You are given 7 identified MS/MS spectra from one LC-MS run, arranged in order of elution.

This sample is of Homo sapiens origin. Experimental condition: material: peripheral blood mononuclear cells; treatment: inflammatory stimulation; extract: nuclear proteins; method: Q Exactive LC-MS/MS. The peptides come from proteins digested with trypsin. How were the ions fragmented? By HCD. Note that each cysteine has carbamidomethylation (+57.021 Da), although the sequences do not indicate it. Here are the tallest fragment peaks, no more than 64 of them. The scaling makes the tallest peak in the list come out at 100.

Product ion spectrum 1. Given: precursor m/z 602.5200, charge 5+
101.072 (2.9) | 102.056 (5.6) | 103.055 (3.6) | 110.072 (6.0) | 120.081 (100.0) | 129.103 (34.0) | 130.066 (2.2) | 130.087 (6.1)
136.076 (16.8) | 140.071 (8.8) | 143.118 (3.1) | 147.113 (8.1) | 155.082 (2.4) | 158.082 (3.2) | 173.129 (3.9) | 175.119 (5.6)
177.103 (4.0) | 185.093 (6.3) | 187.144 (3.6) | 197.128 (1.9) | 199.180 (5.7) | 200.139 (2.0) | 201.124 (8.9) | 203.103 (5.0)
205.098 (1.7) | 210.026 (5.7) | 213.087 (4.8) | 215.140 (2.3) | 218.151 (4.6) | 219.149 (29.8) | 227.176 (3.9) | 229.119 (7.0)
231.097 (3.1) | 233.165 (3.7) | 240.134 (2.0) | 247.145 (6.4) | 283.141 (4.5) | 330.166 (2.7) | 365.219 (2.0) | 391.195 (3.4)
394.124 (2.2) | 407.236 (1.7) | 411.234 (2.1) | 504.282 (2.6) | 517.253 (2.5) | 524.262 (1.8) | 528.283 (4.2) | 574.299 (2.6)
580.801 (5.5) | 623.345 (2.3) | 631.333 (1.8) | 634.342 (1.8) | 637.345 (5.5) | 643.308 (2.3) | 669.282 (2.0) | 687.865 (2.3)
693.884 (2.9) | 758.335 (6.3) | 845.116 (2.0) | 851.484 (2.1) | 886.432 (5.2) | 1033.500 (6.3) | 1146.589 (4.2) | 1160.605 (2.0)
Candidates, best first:
- FVETPGQKYKETDLLILFKDDYFAK, probability 0.90
Theoretical neutral mass: 3007.5583 Da
Stretches of unproven order: F1-V2, E3-I16
What each peak is: Q immonium (101.072) | E immonium (102.056) | F immonium (120.081) | y1-H2O (129.103) | y1-NH3 (130.087) | Y immonium (136.076) | y1 (147.113) | internal PG (155.082) | internal LL-CO (199.180) | y2-H2O (200.139) | y2-NH3 (201.124) | internal ET-CO (203.103) | internal ET-H2O (213.087) | y2 (218.151) | a2 (219.149) | internal LL (227.176) | internal VE (229.119) | internal ET (231.097) | b2 (247.145) | internal PGQ (283.141) | internal VET (330.166) | y3 (365.219) | internal FKD (391.195) | internal DDY (394.124) | internal PGQK (411.234) | internal LFKD (504.282) | y8++ (517.253) | y4 (528.283) | internal PGQKY (574.299) | y5 (643.308) | y6 (758.335) | y7 (886.432) | y8 (1033.500) | y9 (1146.589) | b10-H2O (1160.605)

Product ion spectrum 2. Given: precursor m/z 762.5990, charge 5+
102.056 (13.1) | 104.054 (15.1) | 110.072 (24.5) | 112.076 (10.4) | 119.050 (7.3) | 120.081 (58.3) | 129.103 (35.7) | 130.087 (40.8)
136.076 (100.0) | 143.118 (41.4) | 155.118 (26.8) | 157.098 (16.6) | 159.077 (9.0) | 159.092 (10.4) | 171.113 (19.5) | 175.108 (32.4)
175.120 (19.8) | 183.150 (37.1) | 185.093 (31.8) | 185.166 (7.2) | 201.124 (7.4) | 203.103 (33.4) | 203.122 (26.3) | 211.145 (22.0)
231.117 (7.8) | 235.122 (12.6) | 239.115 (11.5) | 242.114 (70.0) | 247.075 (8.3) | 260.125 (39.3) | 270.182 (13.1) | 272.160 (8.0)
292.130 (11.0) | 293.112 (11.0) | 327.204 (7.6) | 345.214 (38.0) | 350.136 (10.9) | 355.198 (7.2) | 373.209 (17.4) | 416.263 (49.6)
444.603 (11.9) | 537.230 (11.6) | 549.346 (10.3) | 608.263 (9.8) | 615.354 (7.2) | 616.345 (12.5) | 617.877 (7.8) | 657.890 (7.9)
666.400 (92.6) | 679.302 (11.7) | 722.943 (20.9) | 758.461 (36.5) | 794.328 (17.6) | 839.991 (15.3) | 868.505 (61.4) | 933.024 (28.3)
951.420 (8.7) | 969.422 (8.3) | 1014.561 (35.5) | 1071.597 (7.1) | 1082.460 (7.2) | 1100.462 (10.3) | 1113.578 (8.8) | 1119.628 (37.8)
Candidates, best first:
- TTGIVMDSGDGVTHTVPIYEGYALPHAILRLDLAGR, probability 0.90
Theoretical neutral mass: 3807.9618 Da
Stretches of unproven order: V5-V16, P17-I18, A27-D32, L33-G35
What each peak is: E immonium (102.056) | M immonium (104.054) | H immonium (110.072) | internal GV-CO (129.103) | Y immonium (136.076) | internal GI-CO (143.118) | internal GV (157.098) | internal TG (159.077) | internal GI (171.113) | a2 (175.108) | y1 (175.120) | internal PI-CO (183.150) | b2-H2O (185.093) | internal VT (201.124) | b2 (203.103) | internal VM-CO (203.122) | internal PI (211.145) | internal VM (231.117) | internal PH (235.122) | internal TH (239.115) | b3-H2O (242.114) | internal MD (247.075) | b3 (260.125) | internal GIV (270.182) | internal TGI (272.160) | internal GYA (292.130) | internal YE (293.112) | a4 (345.214) | internal YEG (350.136) | b4-H2O (355.198) | b4 (373.209) | y4 (416.263) | y12+++ (444.603) | y10++ (549.346) | y11++ (617.877) | y12-NH3++ (657.890) | y12++ (666.400) | y13++ (722.943) | y14++ (758.461) | y15++ (839.991) | y16++ (868.505) | y17++ (933.024) | y18++ (1014.561) | y20++ (1119.628)

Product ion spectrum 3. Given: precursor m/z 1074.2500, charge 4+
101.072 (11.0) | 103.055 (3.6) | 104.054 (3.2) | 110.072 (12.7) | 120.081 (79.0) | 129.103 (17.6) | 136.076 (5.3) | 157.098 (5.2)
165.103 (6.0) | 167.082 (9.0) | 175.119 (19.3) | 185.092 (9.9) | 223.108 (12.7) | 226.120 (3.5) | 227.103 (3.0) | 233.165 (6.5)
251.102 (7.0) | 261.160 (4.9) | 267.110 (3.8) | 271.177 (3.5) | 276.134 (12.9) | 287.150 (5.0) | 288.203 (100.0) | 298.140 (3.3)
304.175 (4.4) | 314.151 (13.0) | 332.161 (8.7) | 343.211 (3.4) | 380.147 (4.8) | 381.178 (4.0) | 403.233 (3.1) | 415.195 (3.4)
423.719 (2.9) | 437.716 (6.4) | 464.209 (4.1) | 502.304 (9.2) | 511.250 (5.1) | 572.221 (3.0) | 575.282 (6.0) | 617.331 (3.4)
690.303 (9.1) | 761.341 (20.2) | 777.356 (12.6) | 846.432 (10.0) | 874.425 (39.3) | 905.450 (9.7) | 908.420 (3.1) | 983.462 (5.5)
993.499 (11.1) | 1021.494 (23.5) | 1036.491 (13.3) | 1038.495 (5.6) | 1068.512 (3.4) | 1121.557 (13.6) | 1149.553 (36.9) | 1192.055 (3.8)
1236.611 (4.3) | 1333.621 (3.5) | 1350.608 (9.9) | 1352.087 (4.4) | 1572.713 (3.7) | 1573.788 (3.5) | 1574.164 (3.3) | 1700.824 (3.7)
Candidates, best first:
- FRCPEALFQPSFLGMESCGIHETTFNSIMKCDVDIR at M+1, probability 0.90
Theoretical neutral mass: 4291.9621 Da
Stretches of unproven order: F1-R2, P4-E5, P10-S11, F12-L13, G14-E16, S17-C18, G19-I20, H21-N26
What each peak is: Q immonium (101.072) | M immonium (104.054) | H immonium (110.072) | F immonium (120.081) | internal PS-CO (157.098) | internal PS-H2O (167.082) | y1 (175.119) | internal PS (185.092) | internal QP (226.120) | internal PE (227.103) | internal LF-CO (233.165) | internal LF (261.160) | internal HE (267.110) | y2-NH3 (271.177) | internal FQ (276.134) | b2-NH3 (287.150) | y2 (288.203) | internal PEA (298.140) | b2 (304.175) | internal PSF-H2O (314.151) | internal PSF (332.161) | b6++ (381.178) | y3 (403.233) | b7++ (437.716) | b3 (464.209) | y4 (502.304) | b8++ (511.250) | b9++ (575.282) | y5 (617.331) | b5 (690.303) | b6 (761.341) | y6 (777.356) | a7 (846.432) | b7 (874.425) | y7 (905.450) | y16++ (983.462) | a8 (993.499) | b8 (1021.494) | y8 (1036.491) | y18++ (1068.512) | a9 (1121.557) | b9 (1149.553) | y20++ (1192.055) | y10 (1236.611) | b11 (1333.621) | y23++ (1350.608) | b27++ (1572.713)

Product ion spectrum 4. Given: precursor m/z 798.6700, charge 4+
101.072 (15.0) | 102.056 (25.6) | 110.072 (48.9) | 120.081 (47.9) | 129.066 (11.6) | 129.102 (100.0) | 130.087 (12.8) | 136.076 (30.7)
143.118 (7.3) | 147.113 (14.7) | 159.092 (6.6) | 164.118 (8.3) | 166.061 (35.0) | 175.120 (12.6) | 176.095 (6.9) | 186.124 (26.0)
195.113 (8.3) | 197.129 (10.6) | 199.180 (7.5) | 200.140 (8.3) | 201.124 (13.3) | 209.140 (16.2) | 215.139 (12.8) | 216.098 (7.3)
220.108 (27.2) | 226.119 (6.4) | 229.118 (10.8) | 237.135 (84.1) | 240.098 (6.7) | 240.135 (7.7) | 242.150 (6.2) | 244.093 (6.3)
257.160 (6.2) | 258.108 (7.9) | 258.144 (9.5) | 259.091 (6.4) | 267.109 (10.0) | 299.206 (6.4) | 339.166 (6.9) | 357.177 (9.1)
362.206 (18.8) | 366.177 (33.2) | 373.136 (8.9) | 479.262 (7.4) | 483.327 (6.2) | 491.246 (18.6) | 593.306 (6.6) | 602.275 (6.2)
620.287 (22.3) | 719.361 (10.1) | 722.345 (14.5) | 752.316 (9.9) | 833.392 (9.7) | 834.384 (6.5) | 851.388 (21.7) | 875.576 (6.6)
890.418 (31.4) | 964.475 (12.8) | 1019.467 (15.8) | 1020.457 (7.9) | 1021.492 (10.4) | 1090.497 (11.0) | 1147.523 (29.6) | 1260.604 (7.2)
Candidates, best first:
- VHELNEEIGKLLAKVEQLGAEGNVEESQK at M+1, probability 0.90
Theoretical neutral mass: 3189.6517 Da
Stretches of unproven order: V1-H2, K10-Q17, S27-Q28
What each peak is: Q immonium (101.072) | E immonium (102.056) | H immonium (110.072) | internal GA (129.066) | y1-H2O (129.102) | y1-NH3 (130.087) | y1 (147.113) | internal GK (186.124) | internal AK (200.140) | internal VE-CO (201.124) | a2 (209.140) | internal SQ (216.098) | internal VE (229.118) | b2 (237.135) | internal EQ-H2O (240.098) | b4++ (240.135) | internal QL (242.150) | internal NE (244.093) | y2-H2O (257.160) | internal EQ (258.108) | y2-NH3 (258.144) | internal EE (259.091) | internal HE (267.109) | internal IGK (299.206) | internal ELN-H2O (339.166) | internal ELN (357.177) | y3 (362.206) | b3 (366.177) | internal NEE (373.136) | b4 (479.262) | y4 (491.246) | b5 (593.306) | y5-H2O (602.275) | y5 (620.287) | y6 (719.361) | b6 (722.345) | y7 (833.392) | b7 (851.388) | y8 (890.418) | b8 (964.475) | y9 (1019.467) | b9 (1021.492) | y10 (1090.497) | y11 (1147.523) | y12 (1260.604)

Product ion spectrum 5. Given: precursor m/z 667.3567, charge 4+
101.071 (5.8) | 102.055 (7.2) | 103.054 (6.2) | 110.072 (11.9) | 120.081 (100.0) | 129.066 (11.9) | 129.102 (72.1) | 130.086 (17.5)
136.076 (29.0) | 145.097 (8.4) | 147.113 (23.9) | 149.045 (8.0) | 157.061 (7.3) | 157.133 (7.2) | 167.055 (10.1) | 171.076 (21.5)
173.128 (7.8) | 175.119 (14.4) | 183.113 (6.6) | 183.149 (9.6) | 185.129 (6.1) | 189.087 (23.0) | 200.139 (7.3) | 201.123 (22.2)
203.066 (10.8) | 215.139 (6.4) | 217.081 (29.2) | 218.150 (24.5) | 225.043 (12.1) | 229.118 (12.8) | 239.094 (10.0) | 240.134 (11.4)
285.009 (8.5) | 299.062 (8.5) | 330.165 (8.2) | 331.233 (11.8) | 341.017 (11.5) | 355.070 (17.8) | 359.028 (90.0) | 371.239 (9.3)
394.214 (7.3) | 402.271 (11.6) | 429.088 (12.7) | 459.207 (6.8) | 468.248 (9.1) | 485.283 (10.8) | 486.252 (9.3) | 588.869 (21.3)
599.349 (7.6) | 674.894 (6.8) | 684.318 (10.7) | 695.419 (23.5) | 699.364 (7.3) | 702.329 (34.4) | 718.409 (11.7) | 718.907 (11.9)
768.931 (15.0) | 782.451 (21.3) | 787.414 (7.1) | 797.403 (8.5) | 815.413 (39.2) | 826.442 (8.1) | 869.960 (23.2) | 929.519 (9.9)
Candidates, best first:
- TDLEKDIISDTSGDFRKLMVALAK, probability 0.99
Theoretical neutral mass: 2665.3997 Da
Stretches of unproven order: T1-D2, K5-D6, G13-D14, F15-V20
What each peak is: E immonium (102.055) | F immonium (120.081) | y1-H2O (129.102) | y1-NH3 (130.086) | y1 (147.113) | internal AL-CO (157.133) | internal AL (185.129) | a2 (189.087) | y2-H2O (200.139) | y2-NH3 (201.123) | internal SD (203.066) | b2 (217.081) | y2 (218.150) | internal DL (229.118) | b3 (330.165) | y3 (331.233) | y4 (402.271) | b4 (459.207) | internal DLEK (486.252) | y10++ (588.869) | y12++ (674.894) | b6-H2O (684.318) | b6 (702.329) | y13++ (718.409) | y13++ isotope (718.907) | y14++ (768.931) | a7 (787.414) | b7-H2O (797.403) | b7 (815.413) | y15++ (826.442) | y16++ (869.960)

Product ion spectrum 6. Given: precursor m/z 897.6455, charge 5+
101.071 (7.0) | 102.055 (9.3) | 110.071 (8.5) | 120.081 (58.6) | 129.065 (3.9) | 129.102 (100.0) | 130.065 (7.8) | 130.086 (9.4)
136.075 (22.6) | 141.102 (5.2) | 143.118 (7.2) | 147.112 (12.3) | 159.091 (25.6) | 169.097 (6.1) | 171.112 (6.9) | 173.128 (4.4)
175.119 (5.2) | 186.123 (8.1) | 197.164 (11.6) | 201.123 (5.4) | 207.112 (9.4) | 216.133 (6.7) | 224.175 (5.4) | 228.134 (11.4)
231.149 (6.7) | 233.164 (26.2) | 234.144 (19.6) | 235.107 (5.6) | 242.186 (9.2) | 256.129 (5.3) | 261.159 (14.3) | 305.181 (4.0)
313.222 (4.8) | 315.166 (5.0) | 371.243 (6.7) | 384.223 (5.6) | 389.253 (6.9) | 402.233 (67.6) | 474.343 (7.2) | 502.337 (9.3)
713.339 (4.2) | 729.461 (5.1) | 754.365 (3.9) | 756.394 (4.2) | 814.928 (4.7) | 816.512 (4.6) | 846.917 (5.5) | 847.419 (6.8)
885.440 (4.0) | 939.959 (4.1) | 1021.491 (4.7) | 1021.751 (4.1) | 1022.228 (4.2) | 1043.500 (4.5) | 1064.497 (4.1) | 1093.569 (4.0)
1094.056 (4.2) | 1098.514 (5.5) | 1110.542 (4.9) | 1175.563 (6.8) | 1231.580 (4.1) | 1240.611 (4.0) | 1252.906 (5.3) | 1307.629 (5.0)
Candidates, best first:
- KLFIGGLSFETTEESLRNYYEQWGKLTDCVVM[Oxidation]RDPASK, probability 0.90
Theoretical neutral mass: 4483.1828 Da
Stretches of unproven order: K1-L2, G5-L7, S8-N18, Y19-Q22, G24-K25, L26-D34
What each peak is: Q immonium (101.071) | E immonium (102.055) | F immonium (120.081) | y1-H2O (129.102) | y1-NH3 (130.086) | Y immonium (136.075) | internal PA-CO (141.102) | internal IG-CO (143.118) | y1 (147.112) | W immonium (159.091) | internal PA (169.097) | internal IG (171.112) | internal LS-CO (173.128) | b3-H2O++ (186.123) | internal LS (201.123) | internal SF-CO (207.112) | y2-H2O (216.133) | b2-H2O (224.175) | internal IGG (228.134) | internal LF-CO (233.164) | y2 (234.144) | internal SF (235.107) | b2 (242.186) | internal PAS (256.129) | internal LF (261.159) | y3 (305.181) | internal GGLS (315.166) | b3-H2O (371.243) | y4-H2O (384.223) | b3 (389.253) | y4 (402.233) | a4 (474.343) | b4 (502.337) | b7 (729.461) | y13++ (754.365) | y7-CH4SO (756.394) | y15++ (846.917) | y15++ isotope (847.419) | y16++ (939.959) | y20++ (1231.580)

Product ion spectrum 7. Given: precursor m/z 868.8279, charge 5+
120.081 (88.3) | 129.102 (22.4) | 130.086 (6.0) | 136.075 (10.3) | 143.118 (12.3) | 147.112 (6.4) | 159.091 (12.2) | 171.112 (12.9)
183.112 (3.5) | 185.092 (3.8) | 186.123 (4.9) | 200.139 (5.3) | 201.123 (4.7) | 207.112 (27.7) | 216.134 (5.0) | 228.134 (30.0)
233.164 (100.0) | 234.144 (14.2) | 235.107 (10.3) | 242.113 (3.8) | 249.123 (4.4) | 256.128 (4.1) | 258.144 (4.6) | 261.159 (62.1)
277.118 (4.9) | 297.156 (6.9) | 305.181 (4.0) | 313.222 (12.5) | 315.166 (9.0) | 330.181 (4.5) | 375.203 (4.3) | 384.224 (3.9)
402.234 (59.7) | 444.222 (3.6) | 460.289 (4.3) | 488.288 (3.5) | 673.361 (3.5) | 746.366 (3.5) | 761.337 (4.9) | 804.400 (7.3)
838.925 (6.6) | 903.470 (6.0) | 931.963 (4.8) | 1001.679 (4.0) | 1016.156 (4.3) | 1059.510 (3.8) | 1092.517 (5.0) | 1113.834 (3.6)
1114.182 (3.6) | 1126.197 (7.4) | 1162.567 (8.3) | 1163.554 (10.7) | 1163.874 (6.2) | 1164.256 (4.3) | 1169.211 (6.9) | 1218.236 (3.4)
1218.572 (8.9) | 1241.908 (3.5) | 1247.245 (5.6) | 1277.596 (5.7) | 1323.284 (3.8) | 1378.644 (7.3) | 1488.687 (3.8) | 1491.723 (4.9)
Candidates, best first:
- LFIGGLSFETTEESLRNYYEQWGKLTDCVVMRDPASK, probability 0.99
Theoretical neutral mass: 4339.0929 Da
Stretches of unproven order: L1-F2, I3-G5, T11-Q21, G23-K24, C28-V29, R32-D33
What each peak is: F immonium (120.081) | y1-H2O (129.102) | y1-NH3 (130.086) | Y immonium (136.075) | internal IG-CO (143.118) | y1 (147.112) | W immonium (159.091) | internal IG (171.112) | internal LS-H2O (183.112) | internal GK (186.123) | internal LS (201.123) | internal SF-CO (207.112) | y2-H2O (216.134) | internal IGG (228.134) | a2 (233.164) | y2 (234.144) | internal SF (235.107) | internal FE-CO (249.123) | internal PAS (256.128) | internal GLS (258.144) | b2 (261.159) | internal FE (277.118) | y3 (305.181) | internal GGLS (315.166) | internal VVM (330.181) | internal FIGG (375.203) | y4-H2O (384.224) | y4 (402.234) | a5 (460.289) | b5 (488.288) | y6 (673.361) | y13++ (746.366) | y7 (804.400) | y15++ (838.925) | y8 (903.470) | y16++ (931.963) | y27+++ (1092.517) | y28+++ (1126.197) | y10 (1162.567) | y29+++ (1169.211) | y30+++ (1218.236) | y30+++ isotope (1218.572) | y31+++ (1247.245) | y11 (1277.596) | y12 (1378.644) | y13 (1491.723)